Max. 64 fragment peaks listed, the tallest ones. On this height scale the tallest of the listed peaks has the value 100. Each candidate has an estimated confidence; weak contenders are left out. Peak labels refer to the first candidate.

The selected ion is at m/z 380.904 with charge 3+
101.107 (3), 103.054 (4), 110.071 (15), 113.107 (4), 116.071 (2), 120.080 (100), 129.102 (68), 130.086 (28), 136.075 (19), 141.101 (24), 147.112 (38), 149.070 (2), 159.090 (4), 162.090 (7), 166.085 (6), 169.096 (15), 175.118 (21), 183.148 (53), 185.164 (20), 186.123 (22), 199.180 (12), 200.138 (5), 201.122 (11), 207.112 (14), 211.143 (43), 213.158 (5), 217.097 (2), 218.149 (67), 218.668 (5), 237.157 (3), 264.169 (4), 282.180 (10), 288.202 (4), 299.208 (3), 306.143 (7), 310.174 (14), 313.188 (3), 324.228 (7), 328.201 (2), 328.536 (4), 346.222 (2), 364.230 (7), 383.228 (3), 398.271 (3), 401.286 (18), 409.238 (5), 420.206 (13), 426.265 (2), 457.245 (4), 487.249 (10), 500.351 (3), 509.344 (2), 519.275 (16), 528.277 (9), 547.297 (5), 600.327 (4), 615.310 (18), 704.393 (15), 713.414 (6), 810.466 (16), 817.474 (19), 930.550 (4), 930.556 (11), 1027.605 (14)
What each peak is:
147.112 y1
218.149 y2
420.206 y4
519.275 y5
704.393 y6
817.474 y7
409.238 y7++
930.556 y8
1027.605 y9
211.143 b2
324.228 b3
129.102 y1-H2O
130.086 y1-NH3
200.138 y2-H2O
201.122 y2-NH3
183.148 a2
398.271 int. IK[+57.0215]V
487.249 int. K[+57.0215]VSD
509.344 int. PLIK[+57.0215]
101.107 immonium K
Sequence: IPLIK[+57.0215]VSDAK, 0.90
PTMs: carbamidomethylation on K5
Backbone bonds with an ion: 8 of 9
Protein match: 40S ribosomal protein S12 (DASC09_016530, A0AAV5QHS4)
Position in protein: 86-95
Stretches of unproven order: S7-D8

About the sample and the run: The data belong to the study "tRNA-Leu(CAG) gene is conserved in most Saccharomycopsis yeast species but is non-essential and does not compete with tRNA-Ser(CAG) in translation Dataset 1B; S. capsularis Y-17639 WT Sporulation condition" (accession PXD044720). The sample analysed here came from Saccharomycopsis capsularis. The study asks whether the conserved tRNA-Leu(CAG) gene in Saccharomycopsis yeasts contributes to translation of CUG codons as leucine, particularly in sporulation genes. This dataset holds proteomic peak lists from wild-type S. capsularis grown under sporulation conditions, used to detect the amino acid at CUG codon sites. Sample conditions: strain: Y-17639; genotype: wild type; material: cells; medium: YM agar; time: 24 days; condition: sporulation. The digestion used trypsin. Spectra from Q Exactive. These are deconvoluted peaks, so an ion of higher charge, the precursor included, can appear at its 1+ m/z.